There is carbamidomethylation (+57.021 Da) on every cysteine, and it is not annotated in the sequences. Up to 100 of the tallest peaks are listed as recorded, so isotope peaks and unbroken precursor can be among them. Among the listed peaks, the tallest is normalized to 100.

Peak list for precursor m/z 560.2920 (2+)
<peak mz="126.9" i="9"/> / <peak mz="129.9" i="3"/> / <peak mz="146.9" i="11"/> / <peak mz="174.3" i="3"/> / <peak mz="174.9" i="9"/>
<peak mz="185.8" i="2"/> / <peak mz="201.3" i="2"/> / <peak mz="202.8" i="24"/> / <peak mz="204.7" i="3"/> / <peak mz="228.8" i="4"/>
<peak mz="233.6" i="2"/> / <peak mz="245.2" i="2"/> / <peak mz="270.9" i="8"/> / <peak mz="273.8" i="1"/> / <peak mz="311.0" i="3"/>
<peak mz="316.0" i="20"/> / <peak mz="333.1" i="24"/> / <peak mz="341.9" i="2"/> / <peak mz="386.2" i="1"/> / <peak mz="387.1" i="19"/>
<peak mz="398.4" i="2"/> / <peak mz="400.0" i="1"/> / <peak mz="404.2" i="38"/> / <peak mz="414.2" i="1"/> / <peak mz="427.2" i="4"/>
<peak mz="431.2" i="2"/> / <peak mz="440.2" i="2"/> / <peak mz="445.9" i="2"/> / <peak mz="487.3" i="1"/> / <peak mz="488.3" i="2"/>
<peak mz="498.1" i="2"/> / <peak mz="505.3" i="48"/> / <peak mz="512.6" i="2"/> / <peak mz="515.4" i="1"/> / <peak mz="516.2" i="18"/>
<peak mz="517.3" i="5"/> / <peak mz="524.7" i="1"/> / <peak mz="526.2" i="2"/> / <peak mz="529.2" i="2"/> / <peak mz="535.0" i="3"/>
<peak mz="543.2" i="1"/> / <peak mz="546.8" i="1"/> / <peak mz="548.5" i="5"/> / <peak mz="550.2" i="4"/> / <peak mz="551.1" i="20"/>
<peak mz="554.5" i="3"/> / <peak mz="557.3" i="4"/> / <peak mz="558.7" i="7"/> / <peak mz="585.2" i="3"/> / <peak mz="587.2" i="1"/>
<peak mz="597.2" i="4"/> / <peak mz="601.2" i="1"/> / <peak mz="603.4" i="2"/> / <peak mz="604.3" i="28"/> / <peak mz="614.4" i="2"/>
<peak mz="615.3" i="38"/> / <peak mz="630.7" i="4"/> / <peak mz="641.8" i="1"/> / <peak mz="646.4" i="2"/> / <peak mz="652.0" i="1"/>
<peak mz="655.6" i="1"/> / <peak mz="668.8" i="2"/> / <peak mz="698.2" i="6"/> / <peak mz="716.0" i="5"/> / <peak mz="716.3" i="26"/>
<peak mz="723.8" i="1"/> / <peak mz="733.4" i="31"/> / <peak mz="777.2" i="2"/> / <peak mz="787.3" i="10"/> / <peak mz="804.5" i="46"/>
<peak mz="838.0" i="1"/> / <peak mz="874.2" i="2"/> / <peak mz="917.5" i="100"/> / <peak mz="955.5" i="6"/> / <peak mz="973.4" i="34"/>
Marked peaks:
146.9,y(1)
333.1,y(2)
387.1,b(4)
404.2,y(3)
498.1,b(5)-H2O
505.3,y(4)
516.2,b(5)
517.3,b(5) M+1
551.1,prec-H2O(2+)
597.2,b(6)-H2O
604.3,y(5)
615.3,b(6)
698.2,b(7)-H2O
716.3,b(7)
733.4,y(6)
787.3,b(8)
804.5,y(7)
917.5,y(8)
955.5,b(9)-H2O
973.4,b(9)
Top candidate: AMLAEVTAWK [99%]
Precursor error: -8.9 ppm
Explained intensity: 74%
Bonds covered: 8 of 9
Organism: Desulfobacula toluolica

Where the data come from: Sample species: Desulfobacula toluolica Tol2. Sample conditions: strain: Tol2; material: cells. Proteolysis: trypsin. The peptides were measured on Bruker Daltonics amaZon series. Fragment masses are of low resolution, good to about 0.5 m/z.